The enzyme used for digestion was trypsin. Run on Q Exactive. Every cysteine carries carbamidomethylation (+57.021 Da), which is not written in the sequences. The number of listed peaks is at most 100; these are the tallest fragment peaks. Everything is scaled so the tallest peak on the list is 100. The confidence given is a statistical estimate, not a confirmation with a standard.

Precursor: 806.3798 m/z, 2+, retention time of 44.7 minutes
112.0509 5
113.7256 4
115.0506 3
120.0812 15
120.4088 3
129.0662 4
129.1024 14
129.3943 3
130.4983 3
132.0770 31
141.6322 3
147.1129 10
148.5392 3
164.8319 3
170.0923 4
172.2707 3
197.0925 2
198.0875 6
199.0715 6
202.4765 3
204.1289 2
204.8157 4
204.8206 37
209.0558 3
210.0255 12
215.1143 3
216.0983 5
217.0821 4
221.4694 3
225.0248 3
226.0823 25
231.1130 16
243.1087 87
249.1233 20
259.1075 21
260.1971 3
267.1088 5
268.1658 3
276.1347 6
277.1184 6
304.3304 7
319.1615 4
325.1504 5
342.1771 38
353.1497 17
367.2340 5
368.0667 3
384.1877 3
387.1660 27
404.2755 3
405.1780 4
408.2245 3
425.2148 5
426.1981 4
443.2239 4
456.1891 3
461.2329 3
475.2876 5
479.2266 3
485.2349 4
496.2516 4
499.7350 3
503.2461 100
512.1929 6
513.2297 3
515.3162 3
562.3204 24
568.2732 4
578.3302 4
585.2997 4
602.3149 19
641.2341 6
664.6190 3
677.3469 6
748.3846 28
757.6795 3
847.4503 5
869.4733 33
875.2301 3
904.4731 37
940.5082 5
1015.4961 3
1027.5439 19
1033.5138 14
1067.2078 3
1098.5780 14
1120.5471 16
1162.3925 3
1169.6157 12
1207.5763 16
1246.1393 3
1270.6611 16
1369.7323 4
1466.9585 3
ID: EFQSSEGVADSGGTLK
Reliability: almost certain
Molecular formula: C67H106N18O28
Monoisotopic mass: 1610.7424 Da
Precursor error: +1.6 ppm
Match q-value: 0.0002
Fragment assignments:
y1: 147.1129
y2: 260.1971
y5: 475.2876
y6: 562.3204
y7: 677.3469
y8: 748.3846
y9: 847.4503
y10: 904.4731
y11: 1033.5138
y12: 1120.5471
y13: 1207.5763
b2: 277.1184
b3: 405.1780
y1-H2O: 129.1024
b2-H2O: 259.1075
b3-H2O: 387.1660
a2: 249.1233
int(GGT-H2O): 198.0875
int(GGT): 216.0983
immonium F: 120.0812
Another precursor seems to contribute: NQVTAASAPAVVPSGDK [z=2] - b2 243.1087, y3 319.1615, b3 342.1771, b4 443.2239, y5 503.2461, b6 585.2997, y6 602.3149, y9 869.4733, y10 940.5082, y11 1027.5439, y12 1098.5780, y13 1169.6157, y14 1270.6611, y15 1369.7323